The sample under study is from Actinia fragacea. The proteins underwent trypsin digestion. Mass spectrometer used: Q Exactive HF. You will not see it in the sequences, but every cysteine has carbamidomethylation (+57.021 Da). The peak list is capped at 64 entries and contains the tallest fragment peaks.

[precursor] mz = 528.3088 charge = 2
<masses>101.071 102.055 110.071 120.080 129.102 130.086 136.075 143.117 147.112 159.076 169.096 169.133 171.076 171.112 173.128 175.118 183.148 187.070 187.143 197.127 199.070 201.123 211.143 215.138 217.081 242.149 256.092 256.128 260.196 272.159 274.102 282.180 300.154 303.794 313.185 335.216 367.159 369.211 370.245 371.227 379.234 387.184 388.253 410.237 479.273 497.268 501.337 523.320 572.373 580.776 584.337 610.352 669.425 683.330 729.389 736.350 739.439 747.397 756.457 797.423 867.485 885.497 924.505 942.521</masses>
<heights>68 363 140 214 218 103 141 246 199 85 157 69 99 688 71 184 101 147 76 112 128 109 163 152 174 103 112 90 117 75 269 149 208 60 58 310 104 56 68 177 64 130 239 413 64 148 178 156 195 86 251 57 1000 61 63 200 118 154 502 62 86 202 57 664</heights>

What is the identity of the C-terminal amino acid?
Lysine, i.e. K.

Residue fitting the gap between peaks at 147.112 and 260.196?
They sit 113.084 apart, and that matches leucine or isoleucine (L/I) (residue mass 113.084).

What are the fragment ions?
101.071 imm Q
102.055 imm E
129.102 y1-H2O
130.086 y1-NH3
143.117 a2
147.112 y1
159.076 internal GE-CO
169.096 internal PA
171.112 b2
187.070 internal GE
199.070 internal ES-H2O
217.081 internal ES
242.149 internal LQ
256.092 internal GES-H2O
256.128 internal SPA
260.196 y2
272.159 a3
274.102 internal GES
282.180 internal PAL
300.154 b3
313.185 internal ALQ
335.216 y6++
369.211 internal SPAL
370.245 y3-H2O
371.227 y3-NH3
387.184 b4
388.253 y3
410.237 internal PALQ
501.337 y4
523.320 internal PALQI
572.373 y5
669.425 y6
756.457 y7
867.485 y8-H2O
885.497 y8
924.505 y9-H2O
942.521 y9

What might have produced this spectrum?
LGESPALQIK (very high, 99%)

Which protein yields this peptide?
Tauropine dehydrogenase-like isoform X2 (LOC116298751, A0A6P8ID20, Actinia tenebrosa), residues 193 to 202.

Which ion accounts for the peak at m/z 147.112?
Ion: y1. m/z: 147.112. Corresponds to the last residue (K), charge 1+.